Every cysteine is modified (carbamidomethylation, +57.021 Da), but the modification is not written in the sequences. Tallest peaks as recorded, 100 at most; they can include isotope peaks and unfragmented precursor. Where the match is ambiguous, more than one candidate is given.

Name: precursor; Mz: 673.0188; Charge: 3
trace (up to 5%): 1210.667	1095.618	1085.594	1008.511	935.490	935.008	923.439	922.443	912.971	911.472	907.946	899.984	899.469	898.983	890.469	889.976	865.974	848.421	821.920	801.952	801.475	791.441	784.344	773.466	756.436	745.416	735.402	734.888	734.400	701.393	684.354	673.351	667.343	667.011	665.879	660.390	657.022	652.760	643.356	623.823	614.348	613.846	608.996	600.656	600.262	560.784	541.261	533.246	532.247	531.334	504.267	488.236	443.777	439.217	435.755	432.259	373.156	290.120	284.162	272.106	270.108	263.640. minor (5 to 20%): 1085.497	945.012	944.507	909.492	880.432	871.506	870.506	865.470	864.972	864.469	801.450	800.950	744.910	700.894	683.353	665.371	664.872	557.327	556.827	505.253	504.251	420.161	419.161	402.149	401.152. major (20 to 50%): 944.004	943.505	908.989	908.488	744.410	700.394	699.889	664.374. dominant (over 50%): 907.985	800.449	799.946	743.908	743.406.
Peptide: MASELSATNPDLIETLRR (high)
Calculated monoisotopic mass: 2016.0310 Da; Precursor error: +1.8 ppm; Share of listed intensity explained: 83%; Measured neutral mass: 2016.035 Da
Fragment annotation: b3-H2O+ at 272.106, b3+ at 290.120, b4-H2O+ at 401.152, b4+ at 419.161, a5+ at 504.251, b5+ at 532.247, b5+ isotope at 533.246, y9++ at 556.827, y9++ isotope at 557.327, y10++ at 613.846, y10++ isotope at 614.348, y11++ at 664.374, y11++ isotope at 664.872, y11++ 2nd isotope at 665.371, y11++ 3rd isotope at 665.879, parent-H2O+++ at 667.011, parent-H2O+++ isotope at 667.343, y12++ at 699.889, y12++ isotope at 700.394, y12++ 2nd isotope at 700.894, y12++ 3rd isotope at 701.393, y13-H2O++ at 734.400, y13-NH3++ at 734.888, y13++ at 743.406, y13++ isotope at 743.908, y13++ 2nd isotope at 744.410, y13++ 3rd isotope at 744.910, y14-NH3++ at 791.441, y14++ at 799.946, y14++ isotope at 800.449, y14++ 2nd isotope at 800.950, y14++ 3rd isotope at 801.450, y15++ at 864.469, y15++ isotope at 864.972, y15++ 2nd isotope at 865.470, y15++ 3rd isotope at 865.974, y16-H2O++ at 898.983, y16-NH3++ at 899.469, y16++ at 907.985, y16++ isotope at 908.488, y16++ 2nd isotope at 908.989, y16++ 3rd isotope at 909.492, b17-H2O++ at 912.971, y17++ at 943.505, y17++ isotope at 944.004, y17++ 2nd isotope at 944.507, y17++ 3rd isotope at 945.012, y9-NH3+ at 1095.618

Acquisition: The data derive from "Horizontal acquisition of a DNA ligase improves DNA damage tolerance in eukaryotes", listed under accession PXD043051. Species sampled: Adineta vaga. The proteins had been digested by trypsin. The spectra were recorded on timsTOF Pro.